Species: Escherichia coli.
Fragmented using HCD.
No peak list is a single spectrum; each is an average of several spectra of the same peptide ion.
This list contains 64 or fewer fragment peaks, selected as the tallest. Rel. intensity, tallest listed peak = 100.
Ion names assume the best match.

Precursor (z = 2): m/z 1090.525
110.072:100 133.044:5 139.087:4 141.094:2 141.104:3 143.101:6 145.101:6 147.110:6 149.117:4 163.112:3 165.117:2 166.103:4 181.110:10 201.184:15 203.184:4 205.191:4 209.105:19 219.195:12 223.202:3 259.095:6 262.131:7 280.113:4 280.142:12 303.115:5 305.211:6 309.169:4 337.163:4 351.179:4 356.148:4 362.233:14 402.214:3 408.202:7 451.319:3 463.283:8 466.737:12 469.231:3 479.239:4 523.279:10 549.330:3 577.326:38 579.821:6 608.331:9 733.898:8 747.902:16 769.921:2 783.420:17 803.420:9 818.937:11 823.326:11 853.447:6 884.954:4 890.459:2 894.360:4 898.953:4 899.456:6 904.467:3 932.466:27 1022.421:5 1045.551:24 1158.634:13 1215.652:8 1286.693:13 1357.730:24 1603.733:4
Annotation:
y7: 823.326
y8: 894.360
y10: 1022.421
y15: 1603.733
b1: 362.233
b2: 463.283
b3: 577.326
b5: 803.420
b6: 932.466
b7: 1045.551
b8: 1158.634
b9: 1215.652
b10: 1286.693
b11: 1357.730
b12++: 747.902
b13++: 783.420
b14++: 818.937
b15++: 898.953
a3: 549.330
a6: 904.467
internal AH-CO: 181.110
internal AH: 209.105
internal EE: 259.095
internal AAH: 280.142
internal AAC[Carbamidomethyl]: 303.115
internal GAAH: 337.163
internal AAHA: 351.179
internal PEE: 356.148
internal PEEL: 469.231
Imm-H: 110.072
Imm-C(cam): 133.044
intact tag: 305.211
b15++ M+1: 899.456
Top hit: [iTRAQ8plex]-GTNPEELIGAAHAAC[Carbamidomethyl]FSM
Estimated confidence: very strong
Other candidates: none
Modifications: an iTRAQ 8-plex tag on the N-terminus and carbamidomethylation on C15
Formula: C86[13C]7H146N25[15N]O30S2
Bond coverage: 14 of 17